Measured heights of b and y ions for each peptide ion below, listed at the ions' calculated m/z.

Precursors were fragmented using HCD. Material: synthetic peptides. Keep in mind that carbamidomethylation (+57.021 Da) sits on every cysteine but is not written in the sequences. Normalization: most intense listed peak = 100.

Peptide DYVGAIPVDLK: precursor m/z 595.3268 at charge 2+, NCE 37
BEGIN PEAKS
147.113; 10% y1
260.197; 29% y2
279.098; 64% b2
286.176; 1% y5++
342.718; 1% y6++
375.224; 30% y3
378.166; 4% b3
435.187; 4% b4
456.282; 1% y9++
474.292; 4% y4
506.225; 2% b5
571.345; 100% y5
684.429; 9% y6
755.466; 4% y7
812.488; 23% y8
911.556; 5% y9
END PEAKS

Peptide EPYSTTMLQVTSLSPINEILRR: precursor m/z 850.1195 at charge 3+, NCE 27
BEGIN PEAKS
175.119; 4% y1
390.166; 3% b3
505.809; 6% y8++
549.325; 9% y9++
605.867; 4% y10++
649.383; 6% y11++
699.907; 32% y12++
749.441; 33% y13++
813.470; 60% y14++
870.012; 75% y15++
935.533; 58% y16++
986.056; 100% y17++
1036.580; 53% y18++
1080.096; 45% y19++
1161.628; 22% y20++
END PEAKS

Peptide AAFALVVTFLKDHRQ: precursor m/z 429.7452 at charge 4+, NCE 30
BEGIN PEAKS
143.081; 21% b2
290.150; 35% b3
342.183; 14% y5++
361.187; 39% b4
398.725; 27% y6++
440.236; 80% y3
472.259; 28% y7++
474.271; 21% b5
522.783; 100% y8++
555.263; 32% y4
572.317; 66% y9++
621.851; 46% y10++
678.393; 22% y11++
683.358; 39% y5
713.912; 20% y12++
796.442; 22% y6
943.511; 13% y7
1044.558; 15% y8
END PEAKS